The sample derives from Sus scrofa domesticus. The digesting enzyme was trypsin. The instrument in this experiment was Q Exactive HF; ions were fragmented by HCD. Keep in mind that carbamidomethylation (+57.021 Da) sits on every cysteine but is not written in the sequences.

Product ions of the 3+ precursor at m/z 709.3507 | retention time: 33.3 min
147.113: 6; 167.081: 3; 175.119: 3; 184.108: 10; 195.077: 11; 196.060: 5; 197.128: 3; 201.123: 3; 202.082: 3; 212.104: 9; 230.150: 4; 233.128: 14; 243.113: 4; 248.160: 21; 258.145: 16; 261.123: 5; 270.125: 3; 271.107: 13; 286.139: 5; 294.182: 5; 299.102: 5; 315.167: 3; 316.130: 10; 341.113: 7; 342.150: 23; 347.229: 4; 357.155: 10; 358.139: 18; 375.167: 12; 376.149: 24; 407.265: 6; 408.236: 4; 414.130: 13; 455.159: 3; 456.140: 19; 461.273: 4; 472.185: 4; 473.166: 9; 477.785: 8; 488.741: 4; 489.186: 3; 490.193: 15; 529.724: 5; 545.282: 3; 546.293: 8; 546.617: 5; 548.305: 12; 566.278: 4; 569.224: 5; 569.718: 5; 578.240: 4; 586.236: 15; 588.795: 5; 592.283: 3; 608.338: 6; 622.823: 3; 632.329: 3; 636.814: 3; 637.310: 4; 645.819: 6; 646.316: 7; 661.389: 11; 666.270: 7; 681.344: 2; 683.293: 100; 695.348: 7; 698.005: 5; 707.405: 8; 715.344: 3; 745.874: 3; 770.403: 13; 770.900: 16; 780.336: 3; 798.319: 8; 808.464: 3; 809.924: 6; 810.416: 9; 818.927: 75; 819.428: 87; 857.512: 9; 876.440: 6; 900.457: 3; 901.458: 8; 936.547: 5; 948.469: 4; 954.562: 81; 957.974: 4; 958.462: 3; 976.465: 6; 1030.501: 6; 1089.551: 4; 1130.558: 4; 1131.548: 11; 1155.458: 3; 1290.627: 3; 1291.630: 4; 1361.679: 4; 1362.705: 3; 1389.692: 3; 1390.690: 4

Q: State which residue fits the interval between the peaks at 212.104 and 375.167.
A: The spacing comes out at 163.063. That corresponds to tyrosine (Y), residue mass 163.063.

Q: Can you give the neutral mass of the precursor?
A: (m/z − 1.00728) × 3 = 2125.030 Da.

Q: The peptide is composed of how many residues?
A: Residue count: 19.

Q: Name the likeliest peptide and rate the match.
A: NPYDPPGRCDPPVISNVTK, secure

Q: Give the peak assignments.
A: 147.113 is y1 | 184.108 is a2 | 195.077 is b2-17 | 212.104 is b2 | 230.150 is y2-18 | 248.160 is y2 | 294.182 is int PPV | 315.167 is int ISN | 347.229 is y3 | 357.155 is b3-18 | 358.139 is b3-17 | 375.167 is b3 | 376.149 is int PYD | 407.265 is int PPVI | 408.236 is int PPGR | 461.273 is y4 | 472.185 is b4-18 | 473.166 is b4-17 | 477.785 is y9^2 | 489.186 is int GRCD | 490.193 is b4 | 548.305 is y5 | 608.338 is int PPVISN | 661.389 is y6 | 683.293 is int PPGRCD | 770.403 is y14^2 | 770.900 is y14^2 13C | 809.924 is y15-18^2 | 810.416 is y15-17^2 | 818.927 is y15^2 | 819.428 is y15^2 13C | 857.512 is y8 | 876.440 is y16^2 | 936.547 is y9-18 | 954.562 is y9 | 957.974 is y17^2 | 1155.458 is b10-17

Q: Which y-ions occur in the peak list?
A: y1, y2, y3, y4, y5, y6, y8, y9, y14, y15, y16 and y17.

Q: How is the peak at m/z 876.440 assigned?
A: m/z 876.440, ion y16^2, the last 16 residues (DPPGRCDPPVISNVTK), charge 2+.